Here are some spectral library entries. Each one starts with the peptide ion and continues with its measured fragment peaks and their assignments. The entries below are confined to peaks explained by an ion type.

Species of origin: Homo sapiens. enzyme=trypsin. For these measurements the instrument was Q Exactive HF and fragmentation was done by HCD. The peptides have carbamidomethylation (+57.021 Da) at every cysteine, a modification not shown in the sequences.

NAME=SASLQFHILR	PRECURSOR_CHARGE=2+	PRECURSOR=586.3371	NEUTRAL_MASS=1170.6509
120.0808=35 immonium F
131.0816=58 a2
159.0765=54 b2
173.1286=33 int. SL-CO
175.1191=46 y1
201.1234=20 int. SL
228.0980=39 b3-H2O
242.1503=11 int. LQ
246.1085=52 b3
285.1352=6 int. FH
288.2030=26 y2
311.1710=4 int. SLQ-H2O
329.1806=8 int. SLQ
331.1974=8 a4
341.1820=19 b4-H2O
343.2122=5 y5++
359.1912=7 b4
398.7272=17 y6-NH3++
401.2872=28 y3
407.2408=6 y6++
463.7824=16 y7++
498.2958=7 y8-H2O++
498.7882=7 y8-NH3++
507.2984=31 y8++
538.3464=55 y4
542.8175=6 y9++
685.4146=100 y5
771.3777=6 b7
796.4461=19 y6-NH3
813.4731=91 y6
884.4589=5 b8
926.5569=25 y7
996.5639=4 y8-NH3
1013.5889=47 y8
Confidence in the match: almost certain, 99%